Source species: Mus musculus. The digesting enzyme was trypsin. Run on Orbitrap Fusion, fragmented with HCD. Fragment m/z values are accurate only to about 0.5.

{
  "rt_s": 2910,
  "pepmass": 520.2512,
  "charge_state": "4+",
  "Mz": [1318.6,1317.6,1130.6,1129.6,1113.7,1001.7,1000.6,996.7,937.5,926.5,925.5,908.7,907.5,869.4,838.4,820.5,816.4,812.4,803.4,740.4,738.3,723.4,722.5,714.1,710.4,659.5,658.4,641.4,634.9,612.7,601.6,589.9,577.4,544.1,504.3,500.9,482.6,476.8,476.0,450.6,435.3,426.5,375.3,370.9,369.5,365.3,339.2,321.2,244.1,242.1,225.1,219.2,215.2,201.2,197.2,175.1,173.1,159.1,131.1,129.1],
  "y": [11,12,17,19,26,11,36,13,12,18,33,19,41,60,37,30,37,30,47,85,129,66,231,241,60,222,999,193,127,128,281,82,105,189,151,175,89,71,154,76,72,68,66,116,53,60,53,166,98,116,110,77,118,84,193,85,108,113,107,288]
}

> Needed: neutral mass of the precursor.
Neutral mass = 4 × (m/z − 1.00728) = 2076.976 Da.

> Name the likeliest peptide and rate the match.
ELNEFKSTEMEVHELSR - very strong

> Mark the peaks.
[(175.1, "y1"), (215.2, "a2"), (225.1, "b2-H2O"), (244.1, "y2-H2O"), (321.2, "y5 2+"), (339.2, "b3-H2O"), (370.9, "y6 2+"), (375.3, "y3"), (435.3, "y7 2+"), (482.6, "y12 3+"), (500.9, "y8 2+"), (504.3, "y4"), (612.7, "y15 3+"), (641.4, "y5"), (710.4, "b12-H2O 2+"), (722.5, "y6-H2O"), (740.4, "y6"), (820.5, "a7"), (869.4, "y7"), (1000.6, "y8"), (1001.7, "y8 isotope"), (1129.6, "y9"), (1317.6, "y11"), (1318.6, "y11 isotope")]

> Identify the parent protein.
Phosphatase and actin regulator 1 (Phactr1, Q2M3X8), residues 556 to 572.

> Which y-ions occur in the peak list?
y1, y3, y4, y5, y6, y7, y8, y9, y11, y12 and y15.